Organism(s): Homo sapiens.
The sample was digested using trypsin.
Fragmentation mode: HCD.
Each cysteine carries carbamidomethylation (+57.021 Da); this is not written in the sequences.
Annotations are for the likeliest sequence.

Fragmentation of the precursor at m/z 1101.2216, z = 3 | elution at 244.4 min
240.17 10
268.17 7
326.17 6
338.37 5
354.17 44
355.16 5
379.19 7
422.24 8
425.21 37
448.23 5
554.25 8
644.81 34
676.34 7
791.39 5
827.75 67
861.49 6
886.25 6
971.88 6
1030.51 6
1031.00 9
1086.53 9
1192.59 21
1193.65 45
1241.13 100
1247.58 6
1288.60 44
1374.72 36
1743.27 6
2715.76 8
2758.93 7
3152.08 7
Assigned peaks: 268.17 internal-PGL | 326.17 a3 | 354.17 b3 | 355.16 internal-AEPG | 422.24 internal-PPVQ | 425.21 b4 | 448.23 y4 | 554.25 b5 | 644.81 y11^2+ | 676.34 y6 | 1030.51 y18^2+ | 1192.59 y21^2+ | 1241.13 y22^2+ | 1288.60 y11 | 1374.72 y25^2+
What it could be:
1. [Gln->pyro-Glu]-QLEAEPGLPPVQPVFITVDPERDDVEAMAR, very likely
Modifications: cyclisation to pyroglutamate on the N-terminus
Molecular formula: C146H229N37O48S
Theoretical neutral mass: 3300.6336 Da
Precursor error: +2.8 ppm
Backbone bonds with an ion: 9 of 29
From protein: Protein SCO2 homolog, mitochondrial (SCO2, O43819)
Protein positions: 150-179
Species: Homo sapiens
Measured neutral mass: 3300.643 Da
Residues whose order the peaks leave open: Q1-E3, P6-L8, P10-Q12, P13-D19, P20-D24, V25-E26, A27-R30